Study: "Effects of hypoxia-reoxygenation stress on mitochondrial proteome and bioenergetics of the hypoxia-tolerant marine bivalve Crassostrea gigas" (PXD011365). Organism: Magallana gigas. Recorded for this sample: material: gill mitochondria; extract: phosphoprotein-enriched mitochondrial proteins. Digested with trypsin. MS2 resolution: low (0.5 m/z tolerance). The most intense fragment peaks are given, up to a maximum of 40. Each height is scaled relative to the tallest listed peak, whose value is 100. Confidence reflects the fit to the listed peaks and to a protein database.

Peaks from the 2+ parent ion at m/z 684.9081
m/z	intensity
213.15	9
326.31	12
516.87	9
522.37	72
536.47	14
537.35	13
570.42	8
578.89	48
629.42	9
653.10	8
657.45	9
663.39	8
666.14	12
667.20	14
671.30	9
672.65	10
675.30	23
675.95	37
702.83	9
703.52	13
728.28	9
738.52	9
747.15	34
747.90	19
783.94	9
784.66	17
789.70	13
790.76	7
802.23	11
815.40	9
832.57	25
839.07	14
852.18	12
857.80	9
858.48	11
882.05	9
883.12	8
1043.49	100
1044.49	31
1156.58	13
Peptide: VIIPNESGLSVLK - good
Mods: none
Calculated monoisotopic mass: 1367.8024 Da
Explained intensity: 52%
Cleavages seen: 4 of 12
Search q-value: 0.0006
Precursor neutral mass: 1367.802 Da
Marked peaks: 213.15 b(2) | 326.31 b(3) | 522.37 y(10)^2 | 578.89 y(11)^2 | 675.95 prec-H2O^2 | 703.52 y(7) | 815.40 y(8)-NH3 | 832.57 y(8) | 1043.49 y(10) | 1044.49 y(10) isotope | 1156.58 y(11)